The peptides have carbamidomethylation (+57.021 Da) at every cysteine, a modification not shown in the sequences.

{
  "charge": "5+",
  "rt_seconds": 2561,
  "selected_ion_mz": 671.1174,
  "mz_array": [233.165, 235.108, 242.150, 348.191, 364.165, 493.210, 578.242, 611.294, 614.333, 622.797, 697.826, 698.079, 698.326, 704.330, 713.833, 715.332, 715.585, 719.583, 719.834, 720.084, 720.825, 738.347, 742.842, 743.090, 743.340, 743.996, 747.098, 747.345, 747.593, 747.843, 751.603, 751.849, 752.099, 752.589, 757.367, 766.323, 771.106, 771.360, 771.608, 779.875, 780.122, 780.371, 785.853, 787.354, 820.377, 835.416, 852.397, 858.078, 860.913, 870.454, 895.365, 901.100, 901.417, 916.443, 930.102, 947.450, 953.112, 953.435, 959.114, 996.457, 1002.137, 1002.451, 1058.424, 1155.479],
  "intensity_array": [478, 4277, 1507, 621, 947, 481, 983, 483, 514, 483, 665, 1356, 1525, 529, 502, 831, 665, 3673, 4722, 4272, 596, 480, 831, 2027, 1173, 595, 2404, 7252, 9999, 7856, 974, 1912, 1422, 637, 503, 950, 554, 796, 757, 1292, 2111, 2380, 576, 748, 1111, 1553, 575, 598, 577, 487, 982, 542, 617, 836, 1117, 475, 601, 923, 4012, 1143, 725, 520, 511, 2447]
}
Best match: SFIQSSELTQHQRTHTGEKPYECLECGK with an M+1 precursor 90%
Theoretical neutral mass: 3349.5456 Da | Matched intensity: 24% | Taxon: Homo sapiens | Neutral mass: 3350.551 Da (M+1 peak) | Order not shown by the fragments: S1-F2, T9-Q10, Q12-H15, T16-K19, C23-L24, C26-K28
Annotation: b2 (235.108); b3 (348.191); y3 (364.165); y4 (493.210); y9++ (578.242); y17+++ (698.326); y18+++ (743.996); y6 (766.323); y13++ (785.853); y20+++ (820.377); y21+++ (858.078); y7 (895.365); y22+++ (901.100); y23+++ (930.102); y24+++ (959.114); b25+++ (996.457); y8 (1058.424); y9 (1155.479)

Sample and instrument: Sample source (organism): Homo sapiens. Sample details: strain: U2OS; treatment: hydroxyurea; time: 24 h; extract: His10-SUMO-2 conjugate purification (denaturing). The peptides result from digestion with trypsin. Fragmentation was done with HCD.